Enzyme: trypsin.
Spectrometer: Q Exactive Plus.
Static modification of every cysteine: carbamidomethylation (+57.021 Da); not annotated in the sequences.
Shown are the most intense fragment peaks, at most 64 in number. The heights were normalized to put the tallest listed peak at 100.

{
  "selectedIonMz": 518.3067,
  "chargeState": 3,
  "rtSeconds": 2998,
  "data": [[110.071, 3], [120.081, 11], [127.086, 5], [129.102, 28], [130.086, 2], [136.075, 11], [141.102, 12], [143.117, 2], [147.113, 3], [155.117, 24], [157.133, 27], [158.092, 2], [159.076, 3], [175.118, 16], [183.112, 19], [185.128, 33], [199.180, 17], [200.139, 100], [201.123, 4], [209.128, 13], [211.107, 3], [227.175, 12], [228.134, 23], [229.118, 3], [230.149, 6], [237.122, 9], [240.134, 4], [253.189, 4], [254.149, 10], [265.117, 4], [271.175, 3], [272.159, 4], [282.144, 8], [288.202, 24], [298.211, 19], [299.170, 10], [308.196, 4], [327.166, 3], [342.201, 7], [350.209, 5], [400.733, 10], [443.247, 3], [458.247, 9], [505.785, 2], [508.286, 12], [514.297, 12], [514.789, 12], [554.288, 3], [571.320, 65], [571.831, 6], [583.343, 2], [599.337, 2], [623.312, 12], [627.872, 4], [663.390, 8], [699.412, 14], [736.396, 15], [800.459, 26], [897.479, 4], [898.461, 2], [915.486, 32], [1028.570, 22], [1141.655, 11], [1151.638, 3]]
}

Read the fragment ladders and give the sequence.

The neutral mass calculated from the precursor m/z 518.3067 and charge 3+ is 1551.898 Da.

Reading from the C-terminal end, the y series starts at water plus a proton (19.018):
y1 175.118: +156.100 = R
y2 288.202: +113.084 = L/I
y4 514.297: +226.095 = possibly E + P
y5 571.320: +57.023 = G
y6 699.412: +128.092 = K
y7 800.459: +101.047 = T
y8 915.486: +115.027 = D
y9 1028.570: +113.084 = L/I
y10 1141.655: +113.085 = L/I
Subtract the last y ion from the whole peptide (MH+): 411.25 = residues not identified by this step

b ions read from the N-terminal end; the starting point is a proton (1.007):
b2 228.134: +227.127 = possibly A + R, or L/I + N, or Q + V
b3 299.170: +71.036 = A

Joining the ladders at b 299.170 and y 1141.655: 113.09 = L/I

These singly charged ions give only part of the sequence: {227.127}ALLLDTKG{226.095}LR. I and L are not distinguished.

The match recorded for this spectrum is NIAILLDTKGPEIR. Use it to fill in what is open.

Gap 227.127 -> NI (227.127)
Gap 226.095 -> PE (226.095)
Its calculated mass is 1551.898 Da, and the precursor gives 1551.898.

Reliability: almost certain, 99%
Marked peaks: 175.118 y1 | 288.202 y2 | 209.128 y3++ | 514.297 y4 | 571.320 y5 | 699.412 y6 | 350.209 y6++ | 800.459 y7 | 400.733 y7++ | 915.486 y8 | 458.247 y8++ | 1028.570 y9 | 514.789 y9++ | 1141.655 y10 | 627.872 y11++ | 663.390 y12++ | 228.134 b2 | 299.170 b3 | 158.092 y1-NH3 | 554.288 y5-NH3 | 897.479 y8-H2O | 898.461 y8-NH3 | 505.785 y9-H2O++ | 211.107 b2-NH3 | 282.144 b3-NH3 | 200.139 a2 | 271.175 a3 | 157.133 int. IA-CO | 185.128 int. IA | 199.180 int. IL-CO | 201.123 int. LD-CO | 227.175 int. IL | 229.118 int. LD | 230.149 int. TK | 298.211 int. IAI | 342.201 int. LLD | 443.247 int. LLDT